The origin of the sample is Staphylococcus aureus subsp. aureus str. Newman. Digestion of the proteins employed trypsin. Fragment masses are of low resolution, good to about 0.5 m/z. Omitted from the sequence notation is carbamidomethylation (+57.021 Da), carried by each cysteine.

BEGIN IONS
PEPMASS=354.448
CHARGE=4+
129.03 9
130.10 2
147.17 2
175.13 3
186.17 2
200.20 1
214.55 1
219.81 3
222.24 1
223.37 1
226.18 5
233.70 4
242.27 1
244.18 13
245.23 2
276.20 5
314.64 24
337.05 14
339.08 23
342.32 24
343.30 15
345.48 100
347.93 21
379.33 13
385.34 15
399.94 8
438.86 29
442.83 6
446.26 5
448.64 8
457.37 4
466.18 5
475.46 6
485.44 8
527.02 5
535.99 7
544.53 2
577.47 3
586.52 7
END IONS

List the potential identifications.
1) AKEHFKEVTTPK (high, 99%)

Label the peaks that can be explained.
y3 (345.48), y2 (244.18), y1-H2O (129.03), y11³⁺ (448.64), b8²⁺ (485.44), b9²⁺ (535.99), b10²⁺ (586.52), y8²⁺ (475.46), y4 (446.26), b4 (466.18), y2-H2O (226.18), b4²⁺ (233.70), y1 (147.17)

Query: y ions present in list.
y1, y2, y3, y4, y8 and y11.

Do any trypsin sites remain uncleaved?
2, on the C-terminal side of K2 and K6.

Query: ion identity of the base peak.
Peak at m/z 345.48, assigned y3: the last 3 residues (TPK), charge 1+.